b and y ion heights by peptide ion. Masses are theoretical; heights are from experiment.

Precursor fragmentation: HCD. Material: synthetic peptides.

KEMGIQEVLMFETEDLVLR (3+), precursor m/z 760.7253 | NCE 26
175.119	402	y1
288.203	315	y2
387.271	279	y3
458.234	286	b8 2+
500.355	225	y4
514.776	272	b9 2+
559.291	172	b5
561.295	143	y9 2+
615.382	343	y5
687.349	151	b6
744.425	458	y6
816.392	408	b7
845.473	999	y7
915.460	559	b8
947.452	121	b16 2+
974.515	863	y8
1028.544	671	b9
1121.584	891	y9
1159.585	672	b10
1252.624	382	y10
1365.708	157	y11
1435.696	147	b12

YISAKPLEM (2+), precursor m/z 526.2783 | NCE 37
150.058	163	y1
277.155	137	b2
279.101	148	y2
364.187	27	b3
392.185	59	y3
435.224	9	b4
489.238	999	y4
563.319	6	b5
617.333	158	y5
660.372	9	b6
688.370	34	y6
775.402	283	y7
888.486	30	y8
902.498	8	b8

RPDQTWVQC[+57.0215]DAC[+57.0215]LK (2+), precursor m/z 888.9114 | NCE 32
147.113	525	y1
254.161	315	b2
260.197	511	y2
369.188	808	b3
420.228	512	y3
442.225	105	b7 2+
491.265	698	y4
497.247	145	b4
506.254	53	b8 2+
586.269	32	b9 2+
598.294	232	b5
606.292	180	y5
643.783	315	b10 2+
679.301	143	b11 2+
766.322	261	y6
784.374	619	b6
883.442	954	b7
894.381	275	y7
993.449	127	y8
1011.501	730	b8
1171.531	145	b9
1286.558	999	b10
1357.595	526	b11
1408.635	192	y11
1517.626	311	b12
1630.710	124	b13

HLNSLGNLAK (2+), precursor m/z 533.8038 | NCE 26
147.113	214	y1
218.150	182	y2
251.150	999	b2
283.158	7	b5 2+
311.669	9	b6 2+
331.234	46	y3
365.193	62	b3
368.690	52	b7 2+
425.233	130	b8 2+
445.277	20	y4
452.225	25	b4
460.751	22	b9 2+
465.274	14	y9 2+
502.298	89	y5
565.309	54	b5
615.382	51	y6
622.331	24	b6
702.414	138	y7
736.374	184	b7
816.457	940	y8
849.458	136	b8
920.495	157	b9
929.541	336	y9

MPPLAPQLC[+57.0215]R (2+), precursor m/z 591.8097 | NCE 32
175.119	23	y1
229.101	89	b2
326.153	66	b3
337.176	46	y5 2+
372.695	9	y6 2+
439.237	23	b4
477.763	146	y8 2+
510.274	45	b5
526.289	664	y9 2+
673.345	388	y5
744.382	164	y6
857.466	118	y7
954.519	999	y8
1051.572	69	y9

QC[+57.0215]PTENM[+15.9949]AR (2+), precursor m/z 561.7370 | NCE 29
175.119	112	y1
289.096	329	b2
417.692	705	y7 2+
497.708	41	y8 2+
507.234	136	y4
636.277	65	y5
737.325	156	y6
834.377	999	y7

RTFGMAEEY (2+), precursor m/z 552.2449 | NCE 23
182.081	764	y1
258.156	26	b2
311.124	134	y2
332.665	53	b6 2+
397.187	88	b7 2+
405.224	30	b3
440.166	35	y3
461.708	91	b8 2+
511.203	35	y4
593.286	304	b5
664.324	370	b6
793.366	780	b7
846.334	10	y7
922.409	999	b8

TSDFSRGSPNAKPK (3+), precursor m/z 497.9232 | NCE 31
147.113	25	y1
189.087	212	b2
244.166	330	y2
304.114	44	b3
327.700	85	y6 2+
372.261	19	y3
443.298	21	y4
477.778	16	y9 2+
521.294	121	y10 2+
557.341	35	y5
594.828	351	y11 2+
652.341	999	y12 2+
654.393	72	y6
695.857	652	y13 2+
838.369	45	b8

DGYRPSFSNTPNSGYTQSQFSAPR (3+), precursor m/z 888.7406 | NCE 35
175.119	481	y1
272.172	731	y2
295.140	47	b5 2+
336.119	38	b3
343.209	381	y3
430.241	586	y4
492.220	423	b4
512.728	37	b9 2+
563.252	175	b10 2+
577.309	609	y5
589.273	79	b5
676.305	93	b6
705.368	340	y6
770.363	207	y14 2+
792.400	999	y7
823.373	228	b7
910.405	235	b8
920.458	511	y8
1021.506	708	y9
1024.448	381	b9
1125.496	518	b10
1184.569	143	y10
1241.591	210	y11
1328.623	150	y12
1336.592	45	b12
1442.666	56	y13
1539.719	50	y14

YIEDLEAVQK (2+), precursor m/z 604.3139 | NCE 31
147.113	295	y1
275.171	136	y2
277.155	342	b2
374.240	116	y3
445.277	156	y4
574.320	124	y5
687.404	152	y6
802.430	253	y7
931.473	999	y8
1044.557	80	y9

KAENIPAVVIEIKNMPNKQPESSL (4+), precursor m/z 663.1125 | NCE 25
132.102	278	y1
219.134	161	y2
306.166	28	y3
327.184	43	b6 2+
362.703	39	b7 2+
412.237	45	b8 2+
461.771	81	b9 2+
500.259	50	y9 2+
518.313	39	b10 2+
532.261	91	y5
556.309	107	b5
583.331	75	b16 3+
664.043	999	b18 3+
724.399	237	b7
743.390	84	y13 2+
760.446	72	b14 2+
782.095	76	b21 3+
807.911	209	y14 2+
811.105	61	b22 3+
823.467	302	b8
825.966	103	b15 2+
840.116	84	b23 3+
841.116	68	y23 3+
864.453	347	y15 2+
913.988	179	y16 2+
922.536	155	b9
931.514	69	b17 2+
963.522	49	y17 2+

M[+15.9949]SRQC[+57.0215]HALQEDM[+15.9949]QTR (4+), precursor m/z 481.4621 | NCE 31
175.119	292	y1
276.134	90	y4 2+
276.167	526	y2
333.647	42	y5 2+
376.839	96	b9 3+
391.176	96	b3
404.225	814	y3
408.666	482	b6 2+
444.184	999	b7 2+
462.198	449	y7 2+
500.726	685	b8 2+
519.234	89	b4
551.261	481	y4
554.259	41	y9 2+
564.755	700	b9 2+
629.277	379	b10 2+
666.288	291	y5
679.265	181	b5
686.790	425	b11 2+
795.330	34	y6
816.324	102	b6
887.361	66	b7
1000.445	97	b8

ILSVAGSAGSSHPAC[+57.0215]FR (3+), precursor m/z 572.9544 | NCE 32
175.119	144	y1
227.175	390	b2
314.207	127	b3
322.187	44	y2
325.658	32	y5 2+
394.187	36	y6 2+
437.703	22	y7 2+
481.219	36	y8 2+
482.218	61	y3
509.730	133	y9 2+
545.248	150	y10 2+
588.764	134	y11 2+
617.275	660	y12 2+
650.308	690	y5
652.794	999	y13 2+
702.328	177	y14 2+
745.844	812	y15 2+
787.367	132	y6
802.386	170	y16 2+
874.399	90	y7
961.431	49	y8
1018.452	204	y9
1089.489	78	y10
1176.521	30	y11
1233.543	71	y12
1304.580	58	y13